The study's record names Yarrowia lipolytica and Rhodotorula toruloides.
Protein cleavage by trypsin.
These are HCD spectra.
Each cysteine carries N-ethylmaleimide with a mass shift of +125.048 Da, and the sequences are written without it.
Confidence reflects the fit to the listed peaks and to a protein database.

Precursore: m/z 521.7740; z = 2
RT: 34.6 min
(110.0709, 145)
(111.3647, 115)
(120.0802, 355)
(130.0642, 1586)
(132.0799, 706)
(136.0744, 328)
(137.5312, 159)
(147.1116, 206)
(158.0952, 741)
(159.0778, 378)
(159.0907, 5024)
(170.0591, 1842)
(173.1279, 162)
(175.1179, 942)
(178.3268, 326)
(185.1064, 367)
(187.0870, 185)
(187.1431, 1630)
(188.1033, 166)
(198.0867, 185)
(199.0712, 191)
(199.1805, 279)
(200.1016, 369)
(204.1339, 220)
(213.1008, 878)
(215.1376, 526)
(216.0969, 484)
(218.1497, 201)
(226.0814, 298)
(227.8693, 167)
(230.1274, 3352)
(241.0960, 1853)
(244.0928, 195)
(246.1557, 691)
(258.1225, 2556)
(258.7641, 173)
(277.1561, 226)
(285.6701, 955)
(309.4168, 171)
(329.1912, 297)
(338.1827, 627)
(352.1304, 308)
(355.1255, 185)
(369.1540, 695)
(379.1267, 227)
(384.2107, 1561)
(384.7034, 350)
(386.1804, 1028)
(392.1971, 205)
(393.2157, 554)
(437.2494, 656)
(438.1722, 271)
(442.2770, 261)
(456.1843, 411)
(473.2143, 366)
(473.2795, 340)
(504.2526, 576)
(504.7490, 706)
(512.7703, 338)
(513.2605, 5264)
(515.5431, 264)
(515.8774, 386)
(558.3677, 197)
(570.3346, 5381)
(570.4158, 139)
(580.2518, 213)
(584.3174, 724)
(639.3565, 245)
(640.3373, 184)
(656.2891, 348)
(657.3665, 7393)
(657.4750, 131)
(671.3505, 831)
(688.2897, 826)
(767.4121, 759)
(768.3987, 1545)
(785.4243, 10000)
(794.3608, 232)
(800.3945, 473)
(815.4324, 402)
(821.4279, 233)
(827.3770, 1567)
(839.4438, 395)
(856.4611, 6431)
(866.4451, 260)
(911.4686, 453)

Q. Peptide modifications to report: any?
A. None.

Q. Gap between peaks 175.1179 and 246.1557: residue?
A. A residue mass of 71.0371, that of alanine (A), matches the observed gap of 71.0378.

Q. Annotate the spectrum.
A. immonium W 159.0907 | y1 175.1179 | int(QS-CO) 188.1033 | int(QS-H2O) 198.0867 | int(AQ) 200.1016 | int(QS) 216.0969 | a2 230.1274 | y2 246.1557 | b2 258.1225 | y5-NH3^2+ 277.1561 | y5^2+ 285.6701 | y6^2+ 329.1912 | b3-NH3 369.1540 | y7-H2O^2+ 384.2107 | y7-NH3^2+ 384.7034 | b3 386.1804 | y7^2+ 393.2157 | b4-NH3 456.1843 | b4 473.2143 | y4 473.2795 | prec-H2O^2+ 512.7703 | prec-NH3^2+ 513.2605 | y5 570.3346 | y6-H2O 639.3565 | y6-NH3 640.3373 | y6 657.3665 | y7-H2O 767.4121 | y7-NH3 768.3987 | y7 785.4243 | y8-NH3 839.4438 | y8 856.4611

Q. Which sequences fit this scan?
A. WAQSPNLAR, probability 99%

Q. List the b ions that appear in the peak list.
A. b2, b3 and b4.